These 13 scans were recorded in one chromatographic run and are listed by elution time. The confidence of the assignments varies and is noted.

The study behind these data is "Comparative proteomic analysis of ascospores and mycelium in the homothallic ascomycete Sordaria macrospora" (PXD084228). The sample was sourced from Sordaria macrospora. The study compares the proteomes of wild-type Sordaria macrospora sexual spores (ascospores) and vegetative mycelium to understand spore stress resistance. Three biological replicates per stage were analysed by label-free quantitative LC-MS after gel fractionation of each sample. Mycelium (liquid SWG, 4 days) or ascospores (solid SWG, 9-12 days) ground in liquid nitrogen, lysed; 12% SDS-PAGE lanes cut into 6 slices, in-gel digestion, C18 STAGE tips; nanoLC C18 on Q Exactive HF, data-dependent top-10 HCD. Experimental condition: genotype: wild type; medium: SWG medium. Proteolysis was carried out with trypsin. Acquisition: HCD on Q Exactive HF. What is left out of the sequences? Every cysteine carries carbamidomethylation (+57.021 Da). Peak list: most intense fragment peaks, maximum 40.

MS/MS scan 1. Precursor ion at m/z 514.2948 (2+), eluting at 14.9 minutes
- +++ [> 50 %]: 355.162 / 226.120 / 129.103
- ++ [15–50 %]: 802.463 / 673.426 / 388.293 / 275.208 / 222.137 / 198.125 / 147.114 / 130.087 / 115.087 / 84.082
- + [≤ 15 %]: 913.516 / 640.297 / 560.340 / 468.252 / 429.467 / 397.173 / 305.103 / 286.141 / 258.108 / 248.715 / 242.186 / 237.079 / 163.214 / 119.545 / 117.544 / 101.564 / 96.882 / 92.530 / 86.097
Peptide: PQEIGDIKK, probability 99%
Fragment annotation: imm(K-17) 84.082 | imm(L/I) 86.097 | y1-18 129.103 | y1-17 130.087 | y1 147.114 | a2 198.125 | b2 226.120 | int IK 242.186 | int QE 258.108 | y2 275.208 | int IGD 286.141 | b3 355.162 | y3 388.293 | b4 468.252 | y5 560.340 | b6 640.297 | y6 673.426 | y7 802.463 | y8-17 913.516

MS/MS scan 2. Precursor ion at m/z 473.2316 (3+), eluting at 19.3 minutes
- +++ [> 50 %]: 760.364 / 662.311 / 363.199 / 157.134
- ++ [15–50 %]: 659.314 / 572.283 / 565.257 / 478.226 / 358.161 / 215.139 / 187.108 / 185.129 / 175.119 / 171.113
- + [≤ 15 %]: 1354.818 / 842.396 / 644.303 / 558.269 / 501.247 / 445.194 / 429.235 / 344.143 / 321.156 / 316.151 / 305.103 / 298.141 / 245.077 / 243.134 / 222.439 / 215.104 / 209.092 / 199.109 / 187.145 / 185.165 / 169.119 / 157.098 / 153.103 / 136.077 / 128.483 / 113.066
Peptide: IEDVTPTPSDSTR, probability 99%
Fragment annotation: int TP-28 171.113 | y1 175.119 | int DV-28 187.108 | int TP 199.109 | int DV 215.104 | a2 215.139 | b2 243.134 | int ED 245.077 | int DVT-18 298.141 | int DVT 316.151 | int EDV 344.143 | b3 358.161 | y3 363.199 | int EDVT 445.194 | y4 478.226 | y5 565.257 | y6-18 644.303 | y6 662.311 | y8-18 842.396

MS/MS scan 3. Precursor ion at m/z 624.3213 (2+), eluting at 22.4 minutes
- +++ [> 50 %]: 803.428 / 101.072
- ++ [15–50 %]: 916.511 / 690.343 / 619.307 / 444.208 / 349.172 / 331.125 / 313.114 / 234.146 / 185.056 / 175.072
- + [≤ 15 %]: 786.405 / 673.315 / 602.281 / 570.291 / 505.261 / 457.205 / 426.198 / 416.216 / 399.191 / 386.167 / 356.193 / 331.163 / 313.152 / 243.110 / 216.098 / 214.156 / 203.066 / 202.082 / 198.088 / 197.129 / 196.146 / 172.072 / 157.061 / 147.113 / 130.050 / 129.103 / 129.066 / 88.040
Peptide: DSQILANGVDSK isolated at M+1, probability 90%; else NTDLIRWSDK, probability 5%
Fragment annotation, assuming the first: a1 88.040 | imm(Q) 101.072 | y1-18 129.103 | y1 147.113 | int NG 172.072 | a2 175.072 | b2-18 185.056 | int SQ-18 198.088 | b2 203.066 | int SQ 216.098 | y2 234.146 | int ANG 243.110 | b3-18 313.114 | b3 331.125 | y3-18 331.163 | y3 349.172 | int LANG 356.193 | int NGVD 386.167 | a4 416.216 | b4-18 426.198 | b4 444.208 | y5 505.261 | y6-17 602.281 | y6 619.307 | y7-17 673.315 | y7 690.343 | y8-17 786.405 | y8 803.428 | y9 916.511

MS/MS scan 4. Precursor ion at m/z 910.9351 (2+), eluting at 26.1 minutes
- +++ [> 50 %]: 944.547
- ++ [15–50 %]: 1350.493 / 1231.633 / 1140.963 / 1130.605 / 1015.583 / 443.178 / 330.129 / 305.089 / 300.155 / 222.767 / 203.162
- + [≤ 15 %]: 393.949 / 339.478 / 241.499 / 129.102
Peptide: [+42.0106]-ADVDM[+15.9949]TDAPASTDVVKK, probability 90%
Fragment annotation: y1-18 129.102 | a3 300.155 | int DVD 330.129 | b4 443.178 | y9 944.547 | y10 1015.583 | y11 1130.605 | y12 1231.633

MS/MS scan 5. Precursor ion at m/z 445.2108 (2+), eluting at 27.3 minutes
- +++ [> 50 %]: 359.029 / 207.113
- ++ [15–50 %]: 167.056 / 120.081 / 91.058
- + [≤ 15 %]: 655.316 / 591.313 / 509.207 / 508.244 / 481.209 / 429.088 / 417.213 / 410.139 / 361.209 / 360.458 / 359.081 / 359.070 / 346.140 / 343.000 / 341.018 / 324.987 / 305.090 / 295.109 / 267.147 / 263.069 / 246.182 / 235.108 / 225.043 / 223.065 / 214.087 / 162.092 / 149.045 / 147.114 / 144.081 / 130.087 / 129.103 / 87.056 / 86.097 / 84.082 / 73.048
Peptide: SFFM[+15.9949]DVK, probability 99%
Fragment annotation: imm(K-17) 84.082 | imm(F) 120.081 | y1-18 129.103 | y1-17 130.087 | y1 147.114 | a2 207.113 | b2 235.108 | y2 246.182 | y3 361.209 | int FM[+15.9949]D 410.139 | y4 508.244 | int FM[+15.9949]DV 509.207 | y5-64 591.313 | y5 655.316

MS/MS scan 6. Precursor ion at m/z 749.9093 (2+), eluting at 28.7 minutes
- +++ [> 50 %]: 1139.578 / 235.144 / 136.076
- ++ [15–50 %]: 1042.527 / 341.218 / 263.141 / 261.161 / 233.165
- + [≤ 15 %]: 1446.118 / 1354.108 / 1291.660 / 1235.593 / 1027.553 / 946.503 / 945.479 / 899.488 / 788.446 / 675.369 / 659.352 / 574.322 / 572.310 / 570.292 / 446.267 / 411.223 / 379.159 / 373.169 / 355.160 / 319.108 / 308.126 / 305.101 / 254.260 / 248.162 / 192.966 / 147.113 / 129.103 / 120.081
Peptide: IFVPPGTQSPAQTR, probability 90%
Fragment annotation: imm(F) 120.081 | a2 233.165 | b2 261.161 | y11^2+ 570.292 | y5 572.310 | y6 659.352 | y9 945.479 | y10 1042.527 | y11 1139.578
Another precursor seems to contribute: YVECSALTQEGLK, charge 2, m/z 749.37; its peaks: y1 147.113 | b2 263.141 | y5 574.322 | y6 675.369 | y7 788.446 | y11 1235.593

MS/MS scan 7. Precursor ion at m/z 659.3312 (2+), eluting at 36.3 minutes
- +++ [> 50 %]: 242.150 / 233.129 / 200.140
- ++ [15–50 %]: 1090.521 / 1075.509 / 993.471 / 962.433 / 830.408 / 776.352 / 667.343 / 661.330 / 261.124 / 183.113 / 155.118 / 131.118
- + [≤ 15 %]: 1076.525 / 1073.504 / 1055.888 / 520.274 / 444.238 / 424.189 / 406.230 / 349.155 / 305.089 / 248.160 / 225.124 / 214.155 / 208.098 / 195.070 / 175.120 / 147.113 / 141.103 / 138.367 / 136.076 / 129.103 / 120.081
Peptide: NLPYYFNSATK, probability 99%
Fragment annotation: imm(F) 120.081 | y1-18 129.103 | imm(Y) 136.076 | y1 147.113 | a2 200.140 | int PY-28 233.129 | y2 248.160 | int PY 261.124 | y4 406.230 | int PYY 424.189 | y5 520.274 | y6 667.343 | y7 830.408 | y8 993.471 | y9-17 1073.504 | y9 1090.521

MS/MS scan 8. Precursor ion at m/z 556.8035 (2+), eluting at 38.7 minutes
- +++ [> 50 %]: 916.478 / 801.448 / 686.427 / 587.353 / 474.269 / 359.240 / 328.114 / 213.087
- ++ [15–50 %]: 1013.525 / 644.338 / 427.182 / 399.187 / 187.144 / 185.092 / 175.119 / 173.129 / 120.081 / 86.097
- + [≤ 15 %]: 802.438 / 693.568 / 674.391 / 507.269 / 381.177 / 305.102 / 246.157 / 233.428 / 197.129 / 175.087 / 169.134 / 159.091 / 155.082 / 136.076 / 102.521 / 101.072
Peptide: VPDDVIDIAR, probability 99%
Fragment annotation: imm(L/I) 86.097 | a2 169.134 | y1 175.119 | int PD-28 185.092 | b2 197.129 | int PD 213.087 | y2 246.157 | int PDD 328.114 | y3 359.240 | a4 399.187 | b4 427.182 | y4 474.269 | y9^2+ 507.269 | y5 587.353 | y6 686.427 | y7 801.448 | y8 916.478 | y9 1013.525

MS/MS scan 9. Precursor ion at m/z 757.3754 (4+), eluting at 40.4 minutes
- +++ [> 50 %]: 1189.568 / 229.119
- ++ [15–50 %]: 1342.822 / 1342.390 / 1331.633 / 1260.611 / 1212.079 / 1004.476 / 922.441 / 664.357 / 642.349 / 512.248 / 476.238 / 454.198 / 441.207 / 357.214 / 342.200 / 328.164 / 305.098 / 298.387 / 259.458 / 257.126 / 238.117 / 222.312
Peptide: DLLSNVGSGGAAAAPSAGGAAAAGGAAAEEKAEEK, probability 60%
Fragment annotation: b2 229.119 | int GGAA 257.126 | b3 342.200 | int PSAGGA 441.207 | y4 476.238 | b6 642.349 | y9 1004.476 | y12 1189.568 | y13 1260.611 | y14 1331.633

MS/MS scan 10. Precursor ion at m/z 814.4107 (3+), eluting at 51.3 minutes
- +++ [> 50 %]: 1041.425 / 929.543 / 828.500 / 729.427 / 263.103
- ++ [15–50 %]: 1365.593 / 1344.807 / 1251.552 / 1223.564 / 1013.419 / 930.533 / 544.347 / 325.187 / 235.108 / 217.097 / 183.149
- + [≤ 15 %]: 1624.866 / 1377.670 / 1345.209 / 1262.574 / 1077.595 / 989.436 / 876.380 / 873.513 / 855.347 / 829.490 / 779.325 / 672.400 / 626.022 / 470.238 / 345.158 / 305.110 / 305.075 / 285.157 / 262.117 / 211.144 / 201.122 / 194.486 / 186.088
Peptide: FDASYDRGEPLNFTVGQGQVIK, probability 90%
Fragment annotation: int PL-28 183.149 | int GQ 186.088 | int TV 201.122 | int PL 211.144 | a2 235.108 | int NF 262.117 | b2 263.103 | int VGQ 285.157 | int PLN 325.187 | y5 544.347 | y6 672.400 | y7 729.427 | y8 828.500 | b7 855.347 | y9 929.543 | b9 1041.425 | a11 1223.564 | b11 1251.552 | b12 1365.593

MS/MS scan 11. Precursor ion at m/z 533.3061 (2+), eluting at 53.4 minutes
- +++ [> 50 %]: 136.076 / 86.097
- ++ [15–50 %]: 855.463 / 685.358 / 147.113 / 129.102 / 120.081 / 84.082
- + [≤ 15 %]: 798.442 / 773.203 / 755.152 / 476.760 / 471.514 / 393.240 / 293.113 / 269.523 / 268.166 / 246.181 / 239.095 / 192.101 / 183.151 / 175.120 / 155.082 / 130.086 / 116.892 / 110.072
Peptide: LPGLYEFVK, probability 99%
Fragment annotation: imm(K-17) 84.082 | imm(L/I) 86.097 | imm(F) 120.081 | y1-18 129.102 | y1-17 130.086 | imm(Y) 136.076 | y1 147.113 | int PG 155.082 | a2 183.151 | y2 246.181 | b3 268.166 | int YE 293.113 | y8^2+ 476.760 | y5 685.358 | y6 798.442 | y7 855.463

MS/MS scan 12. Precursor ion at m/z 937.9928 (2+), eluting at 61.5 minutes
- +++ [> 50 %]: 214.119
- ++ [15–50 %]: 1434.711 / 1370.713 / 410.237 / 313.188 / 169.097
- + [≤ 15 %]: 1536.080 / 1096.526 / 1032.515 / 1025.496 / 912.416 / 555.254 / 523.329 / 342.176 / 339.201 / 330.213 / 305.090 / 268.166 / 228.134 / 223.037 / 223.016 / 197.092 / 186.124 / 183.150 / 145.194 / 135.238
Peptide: VNVQPIQAIEEVNM[+15.9949]FK, probability 90%
Fragment annotation: a2 186.124 | b2-17 197.092 | b2 214.119 | int VQ 228.134 | b3 313.188 | int QPI 339.201 | int NVQ 342.176 | int PIQA 410.237 | y4 555.254 | y7 912.416 | y8 1025.496 | y9 1096.526 | y12 1434.711

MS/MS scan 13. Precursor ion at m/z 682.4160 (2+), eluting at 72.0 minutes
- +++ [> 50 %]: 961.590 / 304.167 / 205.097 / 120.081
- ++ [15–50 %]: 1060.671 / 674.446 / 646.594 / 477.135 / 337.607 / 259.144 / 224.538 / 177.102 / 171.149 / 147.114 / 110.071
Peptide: FGVVSSLSLLTLK, probability 90%
Fragment annotation: imm(F) 120.081 | y1 147.114 | a2 177.102 | b2 205.097 | b3 304.167 | y6 674.446 | y9 961.590 | y10 1060.671